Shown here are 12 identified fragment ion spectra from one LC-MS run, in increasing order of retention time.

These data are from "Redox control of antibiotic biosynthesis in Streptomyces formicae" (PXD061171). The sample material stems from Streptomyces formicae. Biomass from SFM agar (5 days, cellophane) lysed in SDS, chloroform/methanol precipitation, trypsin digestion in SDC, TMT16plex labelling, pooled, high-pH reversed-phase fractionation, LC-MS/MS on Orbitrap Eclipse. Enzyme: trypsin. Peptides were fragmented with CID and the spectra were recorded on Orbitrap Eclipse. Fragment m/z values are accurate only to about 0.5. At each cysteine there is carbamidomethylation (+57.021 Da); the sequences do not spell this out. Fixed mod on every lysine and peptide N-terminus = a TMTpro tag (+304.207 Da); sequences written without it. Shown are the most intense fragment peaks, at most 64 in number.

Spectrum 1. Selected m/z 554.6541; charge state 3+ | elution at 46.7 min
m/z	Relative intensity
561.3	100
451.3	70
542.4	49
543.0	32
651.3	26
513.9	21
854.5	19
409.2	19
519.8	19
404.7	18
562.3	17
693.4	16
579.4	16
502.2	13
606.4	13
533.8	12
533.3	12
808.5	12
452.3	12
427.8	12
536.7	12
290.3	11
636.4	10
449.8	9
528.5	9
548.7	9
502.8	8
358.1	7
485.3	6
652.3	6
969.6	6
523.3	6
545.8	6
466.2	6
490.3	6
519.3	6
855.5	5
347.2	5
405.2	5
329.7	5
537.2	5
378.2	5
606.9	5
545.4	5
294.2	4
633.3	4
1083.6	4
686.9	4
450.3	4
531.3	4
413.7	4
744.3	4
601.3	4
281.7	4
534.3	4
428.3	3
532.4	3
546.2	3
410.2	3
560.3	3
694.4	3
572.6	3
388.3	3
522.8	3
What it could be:
1. GAGAPPVDGGQK (near certain, 99%)
Calculated mass: 1660.9394 Da
Residues whose order the peaks leave open: A2-G3, P6-V7
Marked peaks: 451.3 [y1], 579.4 [y2], 290.3 [y2++], 636.4 [y3], 693.4 [y4], 347.2 [y4++], 808.5 [y5], 502.8 [y7++], 651.3 [y11++], 490.3 [b3], 561.3 [b4], 854.5 [b7], 427.8 [b7++], 969.6 [b8], 485.3 [b8++], 513.9 [b9++], 1083.6 [b10], 542.4 [b10++], 533.3 [b10-H2O++ or a4], 606.4 [b11++ or y10-H2O++], 548.7 [precursor-H2O+++], 452.3 [y1 isotope], 562.3 [b4 isotope], 694.4 [y4 isotope], 855.5 [b7 isotope]

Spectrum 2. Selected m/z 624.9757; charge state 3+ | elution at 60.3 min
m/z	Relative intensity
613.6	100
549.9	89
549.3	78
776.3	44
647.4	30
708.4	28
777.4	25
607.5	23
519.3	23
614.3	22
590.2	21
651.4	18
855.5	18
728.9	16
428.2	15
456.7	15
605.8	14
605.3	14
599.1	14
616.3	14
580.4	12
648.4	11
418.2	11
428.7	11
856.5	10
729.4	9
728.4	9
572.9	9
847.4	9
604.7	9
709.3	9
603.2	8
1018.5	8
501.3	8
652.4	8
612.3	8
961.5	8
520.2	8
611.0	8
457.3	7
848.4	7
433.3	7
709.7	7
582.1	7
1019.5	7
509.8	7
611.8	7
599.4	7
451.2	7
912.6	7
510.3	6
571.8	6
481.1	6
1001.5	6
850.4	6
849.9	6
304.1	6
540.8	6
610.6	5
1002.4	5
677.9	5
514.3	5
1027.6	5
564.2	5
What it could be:
1. QFAGFGNAEQTNER (near certain, 99%)
Calculated mass: 1871.9087 Da
Residues whose order the peaks leave open: none
Marked peaks: 304.1 [y2], 418.2 [y3], 519.3 [y4], 647.4 [y5], 776.3 [y6], 847.4 [y7], 961.5 [y8], 1018.5 [y9], 509.8 [y9++], 433.3 [b1], 580.4 [b2], 651.4 [b3], 708.4 [b4], 855.5 [b5], 912.6 [b6], 549.3 [b8++], 613.6 [b9++], 677.9 [b10++], 728.9 [b11++], 849.9 [b13++], 520.2 [y4 isotope], 648.4 [y5 isotope], 652.4 [b3 isotope], 709.3 [b4 isotope], 777.4 [y6 isotope], 856.5 [b5 isotope], 1019.5 [y9 isotope]

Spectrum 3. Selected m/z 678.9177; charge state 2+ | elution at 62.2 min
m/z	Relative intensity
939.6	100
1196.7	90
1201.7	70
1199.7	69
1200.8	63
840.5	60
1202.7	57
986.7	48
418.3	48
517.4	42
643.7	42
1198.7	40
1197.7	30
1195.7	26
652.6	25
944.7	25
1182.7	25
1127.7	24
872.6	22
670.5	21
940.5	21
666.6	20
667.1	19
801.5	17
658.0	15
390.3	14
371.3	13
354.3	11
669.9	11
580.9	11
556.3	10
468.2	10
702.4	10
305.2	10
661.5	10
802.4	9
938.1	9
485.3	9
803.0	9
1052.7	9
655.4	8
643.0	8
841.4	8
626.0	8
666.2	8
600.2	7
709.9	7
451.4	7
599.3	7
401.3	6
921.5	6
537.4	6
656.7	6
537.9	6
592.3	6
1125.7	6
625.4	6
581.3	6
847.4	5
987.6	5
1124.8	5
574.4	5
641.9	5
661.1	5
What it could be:
1. LVGQVANPVR (near certain, 99%)
Calculated mass: 1355.8210 Da
Residues whose order the peaks leave open: P8-V9
Marked peaks: 371.3 [y3], 485.3 [y4], 556.3 [y5], 655.4 [y6], 840.5 [y8], 939.6 [y9], 418.3 [b1], 517.4 [b2], 574.4 [b3], 702.4 [b4], 801.5 [b5], 872.6 [b6], 986.7 [b7], 1182.7 [b9], 354.3 [y3-NH3], 468.2 [y4-NH3], 921.5 [y9-H2O], 390.3 [a1], 669.9 [precursor-H2O++], 802.4 [b5 isotope], 841.4 [y8 isotope], 940.5 [y9 isotope], 987.6 [b7 isotope]

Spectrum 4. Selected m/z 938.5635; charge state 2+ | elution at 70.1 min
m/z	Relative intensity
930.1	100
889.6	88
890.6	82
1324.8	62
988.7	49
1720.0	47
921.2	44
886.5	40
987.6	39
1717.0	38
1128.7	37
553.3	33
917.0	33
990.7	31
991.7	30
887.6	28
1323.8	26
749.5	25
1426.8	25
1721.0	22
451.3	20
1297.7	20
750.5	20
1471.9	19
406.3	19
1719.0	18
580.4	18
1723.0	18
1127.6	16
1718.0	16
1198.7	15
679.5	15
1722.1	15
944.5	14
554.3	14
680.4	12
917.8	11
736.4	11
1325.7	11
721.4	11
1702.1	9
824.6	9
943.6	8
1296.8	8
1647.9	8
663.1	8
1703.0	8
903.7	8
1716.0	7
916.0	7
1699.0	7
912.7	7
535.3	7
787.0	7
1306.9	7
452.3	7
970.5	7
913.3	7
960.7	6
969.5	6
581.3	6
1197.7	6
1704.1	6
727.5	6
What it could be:
1. TFPVHTPIVEK (near certain, 99%)
Calculated mass: 1875.1115 Da
Residues whose order the peaks leave open: P3-V4, P7-I8
Marked peaks: 451.3 [y1], 580.4 [y2], 679.5 [y3], 889.6 [y5], 990.7 [y6], 1127.6 [y7], 1323.8 [y9], 406.3 [b1], 553.3 [b2], 749.5 [b4], 886.5 [b5], 987.6 [b6], 1197.7 [b8], 1296.8 [b9], 535.3 [b2-H2O], 969.5 [b6-H2O], 970.5 [b6-NH3], 721.4 [a4], 452.3 [y1 isotope], 554.3 [b2 isotope], 581.3 [y2 isotope], 887.6 [b5 isotope]

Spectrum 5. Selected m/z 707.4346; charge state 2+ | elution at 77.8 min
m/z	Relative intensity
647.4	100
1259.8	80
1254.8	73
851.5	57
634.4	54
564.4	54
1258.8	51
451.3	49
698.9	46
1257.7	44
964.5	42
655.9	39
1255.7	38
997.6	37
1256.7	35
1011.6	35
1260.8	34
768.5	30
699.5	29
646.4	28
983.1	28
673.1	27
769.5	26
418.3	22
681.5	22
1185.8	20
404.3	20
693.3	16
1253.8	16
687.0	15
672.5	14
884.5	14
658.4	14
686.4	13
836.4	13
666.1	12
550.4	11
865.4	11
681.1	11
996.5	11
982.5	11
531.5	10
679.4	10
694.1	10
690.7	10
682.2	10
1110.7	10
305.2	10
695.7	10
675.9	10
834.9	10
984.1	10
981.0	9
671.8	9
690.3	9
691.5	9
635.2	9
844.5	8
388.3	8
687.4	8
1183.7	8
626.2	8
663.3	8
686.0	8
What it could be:
1. IIDSMVK (very likely, 90%)
Calculated mass: 1412.8558 Da
Residues whose order the peaks leave open: none
Marked peaks: 451.3 [y1], 550.4 [y2], 681.5 [y3], 768.5 [y4], 996.5 [y6], 418.3 [b1], 531.5 [b2], 646.4 [b3], 698.9 [precursor-H2O++]

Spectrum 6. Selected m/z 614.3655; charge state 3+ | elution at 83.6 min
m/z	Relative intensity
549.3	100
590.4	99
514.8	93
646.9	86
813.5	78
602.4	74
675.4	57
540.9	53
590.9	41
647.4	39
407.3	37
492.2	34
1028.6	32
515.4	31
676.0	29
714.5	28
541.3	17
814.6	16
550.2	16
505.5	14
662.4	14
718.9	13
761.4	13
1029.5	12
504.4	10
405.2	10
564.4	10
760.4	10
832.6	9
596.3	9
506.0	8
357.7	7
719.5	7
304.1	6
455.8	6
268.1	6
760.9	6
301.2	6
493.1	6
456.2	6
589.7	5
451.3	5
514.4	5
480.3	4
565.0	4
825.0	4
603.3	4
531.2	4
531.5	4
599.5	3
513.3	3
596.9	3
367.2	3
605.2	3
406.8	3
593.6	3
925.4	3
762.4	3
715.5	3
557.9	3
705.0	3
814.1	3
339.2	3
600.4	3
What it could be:
1. AGAPIVPVAVLGSTER (near certain, 99%)
Calculated mass: 1840.0743 Da
Residues whose order the peaks leave open: A1-G2, P4-I5, P7-V8, E15-R16
Marked peaks: 304.1 [y2], 405.2 [y3], 492.2 [y4], 549.3 [y5], 662.4 [y6], 761.4 [y7], 832.6 [y8], 1028.6 [y10], 514.8 [y10++], 564.4 [y11++], 705.0 [y14++], 504.4 [b3], 714.5 [b5], 813.5 [b6], 505.5 [b8++], 540.9 [b9++], 590.4 [b10++], 646.9 [b11++], 675.4 [b12++], 718.9 [b13++], 760.4 [b14-H2O++], 825.0 [b15-H2O++], 493.1 [y4 isotope], 550.2 [y5 isotope], 715.5 [b5 isotope], 762.4 [y7 isotope], 1029.5 [y10 isotope]

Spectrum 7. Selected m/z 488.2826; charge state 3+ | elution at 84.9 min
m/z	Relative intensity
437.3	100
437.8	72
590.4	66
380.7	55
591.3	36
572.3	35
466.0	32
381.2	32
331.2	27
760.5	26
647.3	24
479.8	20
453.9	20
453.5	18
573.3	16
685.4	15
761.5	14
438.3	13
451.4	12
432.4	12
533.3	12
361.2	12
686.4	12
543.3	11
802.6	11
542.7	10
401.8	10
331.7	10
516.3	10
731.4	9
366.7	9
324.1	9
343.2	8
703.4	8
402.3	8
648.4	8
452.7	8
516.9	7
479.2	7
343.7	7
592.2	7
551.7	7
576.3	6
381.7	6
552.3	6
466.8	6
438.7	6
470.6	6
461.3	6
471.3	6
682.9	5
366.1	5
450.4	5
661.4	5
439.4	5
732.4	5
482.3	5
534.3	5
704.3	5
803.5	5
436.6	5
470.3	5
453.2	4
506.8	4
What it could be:
1. AAEALLGTAWR (near certain, 99%)
Calculated mass: 1461.8265 Da
Residues whose order the peaks leave open: A1-E3, W10-R11
Marked peaks: 361.2 [y2], 432.4 [y3], 533.3 [y4], 590.4 [y5], 703.4 [y6], 576.3 [b3], 647.3 [b4], 760.5 [b5], 380.7 [b5++], 437.3 [b6++], 466.0 [b7++], 343.2 [y2-H2O or y6-H2O++], 516.3 [y4-NH3 or b8++], 534.3 [y4 isotope], 648.4 [b4 isotope], 704.3 [y6 isotope], 761.5 [b5 isotope]

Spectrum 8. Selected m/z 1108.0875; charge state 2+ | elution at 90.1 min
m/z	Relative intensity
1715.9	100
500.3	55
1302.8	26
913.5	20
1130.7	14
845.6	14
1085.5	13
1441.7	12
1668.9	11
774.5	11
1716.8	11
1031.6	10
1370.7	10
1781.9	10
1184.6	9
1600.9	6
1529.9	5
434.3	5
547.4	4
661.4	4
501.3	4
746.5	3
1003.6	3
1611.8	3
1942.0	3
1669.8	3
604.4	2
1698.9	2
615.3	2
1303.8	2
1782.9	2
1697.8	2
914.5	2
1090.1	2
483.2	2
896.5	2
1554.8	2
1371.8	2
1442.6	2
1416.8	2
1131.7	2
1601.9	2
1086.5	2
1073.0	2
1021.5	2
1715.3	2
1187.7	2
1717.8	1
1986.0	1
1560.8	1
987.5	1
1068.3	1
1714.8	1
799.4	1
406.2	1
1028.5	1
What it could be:
1. EIGGIAWVGDNLADPEVR (near certain, 99%)
Calculated mass: 2214.1605 Da
Residues whose order the peaks leave open: P15-E16, V17-R18
Marked peaks: 500.3 [y4], 615.3 [y5], 913.5 [y8], 1085.5 [y10], 1184.6 [y11], 1370.7 [y12], 1441.7 [y13], 1611.8 [y15], 1668.9 [y16], 1781.9 [y17], 434.3 [b1], 547.4 [b2], 604.4 [b3], 661.4 [b4], 774.5 [b5], 845.6 [b6], 1031.6 [b7], 1130.7 [b8], 1187.7 [b9], 1302.8 [b10], 1416.8 [b11], 1529.9 [b12], 1600.9 [b13], 1715.9 [b14], 1942.0 [b16], 1697.8 [b14-H2O], 746.5 [a5], 1003.6 [a7], 501.3 [y4 isotope], 914.5 [y8 isotope], 1086.5 [y10 isotope], 1131.7 [b8 isotope], 1303.8 [b10 isotope], 1371.8 [y12 isotope], 1442.6 [y13 isotope], 1601.9 [b13 isotope], 1669.8 [y16 isotope], 1716.8 [b14 isotope], 1782.9 [y17 isotope]

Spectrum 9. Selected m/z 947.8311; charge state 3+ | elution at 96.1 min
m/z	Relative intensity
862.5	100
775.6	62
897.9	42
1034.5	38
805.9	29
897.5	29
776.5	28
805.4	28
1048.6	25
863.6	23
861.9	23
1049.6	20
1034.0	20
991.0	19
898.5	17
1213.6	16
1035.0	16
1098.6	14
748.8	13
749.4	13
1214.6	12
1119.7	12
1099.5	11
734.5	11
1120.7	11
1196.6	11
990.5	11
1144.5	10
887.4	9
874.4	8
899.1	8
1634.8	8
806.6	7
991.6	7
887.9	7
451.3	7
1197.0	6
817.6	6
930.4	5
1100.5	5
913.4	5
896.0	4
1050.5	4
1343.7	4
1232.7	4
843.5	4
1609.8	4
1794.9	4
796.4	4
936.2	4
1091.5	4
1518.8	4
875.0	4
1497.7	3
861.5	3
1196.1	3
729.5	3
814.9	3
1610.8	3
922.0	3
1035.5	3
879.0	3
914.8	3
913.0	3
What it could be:
1. GEDETYVDPDALIAWSPNLK (very likely, 90%)
Calculated mass: 2840.4729 Da
Residues whose order the peaks leave open: G1-Y6, P9-A11, P17-L19
Marked peaks: 451.3 [y1], 775.6 [y4], 862.5 [y5], 1048.6 [y6], 1119.7 [y7], 1232.7 [y8], 814.9 [y12++], 922.0 [y14++], 1098.6 [b7], 1213.6 [b8], 748.8 [b11++], 1609.8 [b12], 805.4 [b12++], 861.9 [b13++], 897.9 [b14++], 991.0 [b15++], 1034.5 [b16++], 1196.1 [b19++], 913.0 [y14-H2O++], 796.4 [b12-H2O++], 776.5 [y4 isotope], 863.6 [y5 isotope], 1049.6 [y6 isotope], 1099.5 [b7 isotope], 1214.6 [b8 isotope], 1610.8 [b12 isotope]

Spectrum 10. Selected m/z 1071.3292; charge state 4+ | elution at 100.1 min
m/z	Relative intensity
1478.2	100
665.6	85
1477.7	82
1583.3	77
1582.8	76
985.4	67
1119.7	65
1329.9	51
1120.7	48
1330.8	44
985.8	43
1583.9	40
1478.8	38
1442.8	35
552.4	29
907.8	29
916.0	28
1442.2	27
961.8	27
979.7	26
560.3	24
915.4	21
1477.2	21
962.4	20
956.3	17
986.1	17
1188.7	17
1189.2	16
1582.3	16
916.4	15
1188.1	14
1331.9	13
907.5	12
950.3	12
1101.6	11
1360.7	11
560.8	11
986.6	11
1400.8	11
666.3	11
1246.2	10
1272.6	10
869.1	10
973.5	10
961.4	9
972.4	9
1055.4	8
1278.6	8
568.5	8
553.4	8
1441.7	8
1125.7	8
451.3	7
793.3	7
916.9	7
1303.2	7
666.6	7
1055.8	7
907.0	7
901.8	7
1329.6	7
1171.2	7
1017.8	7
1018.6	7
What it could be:
1. SFLTYIASEDGQNVLKDNDYAPIPDEIITK (very likely, 90%)
Calculated mass: 4281.2878 Da
Residues whose order the peaks leave open: S1-L15, D17-Y20, P22-I23, P24-I27
Marked peaks: 451.3 [y1], 552.4 [y2], 665.6 [y3], 1119.7 [y7], 560.3 [y7++], 1329.9 [y9], 1400.8 [y10], 972.4 [b15++], 1188.1 [b16++], 1442.2 [b20++], 1477.7 [b21++], 1582.8 [b23++], 553.4 [y2 isotope], 1120.7 [y7 isotope], 1330.8 [y9 isotope]

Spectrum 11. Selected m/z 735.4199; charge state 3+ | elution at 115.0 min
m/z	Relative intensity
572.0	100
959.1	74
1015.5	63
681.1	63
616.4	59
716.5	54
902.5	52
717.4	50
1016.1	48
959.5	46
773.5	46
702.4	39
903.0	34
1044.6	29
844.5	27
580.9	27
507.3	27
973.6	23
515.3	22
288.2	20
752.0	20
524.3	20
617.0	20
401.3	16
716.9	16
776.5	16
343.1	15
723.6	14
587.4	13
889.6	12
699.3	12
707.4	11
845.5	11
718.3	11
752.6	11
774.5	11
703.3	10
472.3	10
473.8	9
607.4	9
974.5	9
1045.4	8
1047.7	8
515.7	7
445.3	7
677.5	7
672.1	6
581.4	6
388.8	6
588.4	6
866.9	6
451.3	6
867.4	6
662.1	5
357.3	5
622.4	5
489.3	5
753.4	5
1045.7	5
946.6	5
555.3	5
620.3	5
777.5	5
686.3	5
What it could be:
1. TVTAVLGTLAEAADDALLR (near certain, 99%)
Calculated mass: 2203.2385 Da
Residues whose order the peaks leave open: T1-A4
Marked peaks: 288.2 [y2], 401.3 [y3], 472.3 [y4], 587.4 [y5], 702.4 [y6], 773.5 [y7], 844.5 [y8], 973.6 [y9], 1044.6 [y10], 677.5 [b4], 776.5 [b5], 889.6 [b6], 946.6 [b7], 1047.7 [b8], 580.9 [b9++], 616.4 [b10++], 681.1 [b11++], 716.5 [b12++], 752.0 [b13++], 902.5 [b16++], 959.1 [b17++], 1015.5 [b18++], 572.0 [b9-H2O++], 607.4 [b10-H2O++], 672.1 [b11-H2O++], 707.4 [b12-H2O++], 703.3 [y6 isotope], 774.5 [y7 isotope], 777.5 [b5 isotope], 845.5 [y8 isotope], 974.5 [y9 isotope], 1045.4 [y10 isotope]

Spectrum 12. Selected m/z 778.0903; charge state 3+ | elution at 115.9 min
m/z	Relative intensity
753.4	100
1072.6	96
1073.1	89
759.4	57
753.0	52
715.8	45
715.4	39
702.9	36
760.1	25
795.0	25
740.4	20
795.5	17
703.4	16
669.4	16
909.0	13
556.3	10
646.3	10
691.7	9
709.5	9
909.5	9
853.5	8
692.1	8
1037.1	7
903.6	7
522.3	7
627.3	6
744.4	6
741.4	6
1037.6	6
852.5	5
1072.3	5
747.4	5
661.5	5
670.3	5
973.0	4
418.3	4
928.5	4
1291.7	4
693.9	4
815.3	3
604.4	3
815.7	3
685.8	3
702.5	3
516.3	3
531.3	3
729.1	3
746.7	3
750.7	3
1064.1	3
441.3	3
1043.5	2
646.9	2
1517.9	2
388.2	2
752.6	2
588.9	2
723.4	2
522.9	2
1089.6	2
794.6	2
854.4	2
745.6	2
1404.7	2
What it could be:
1. LSVGIESADDLIADLQQALG (very likely, 90%)
Calculated mass: 2331.2494 Da
Residues whose order the peaks leave open: S2-V3, I5-E6, S7-D10, L19-G20
Marked peaks: 388.2 [y4], 516.3 [y5], 744.4 [y7], 815.3 [y8], 928.5 [y9], 418.3 [b1], 604.4 [b3], 661.5 [b4], 903.6 [b6], 1291.7 [b10], 646.3 [b10++], 1404.7 [b11], 702.9 [b11++], 1517.9 [b12], 759.4 [b12++], 795.0 [b13++], 852.5 [b14++], 909.0 [b15++], 973.0 [b16++], 1037.1 [b17++], 1072.6 [b18++], 693.9 [b11-H2O++], 745.6 [y7 isotope]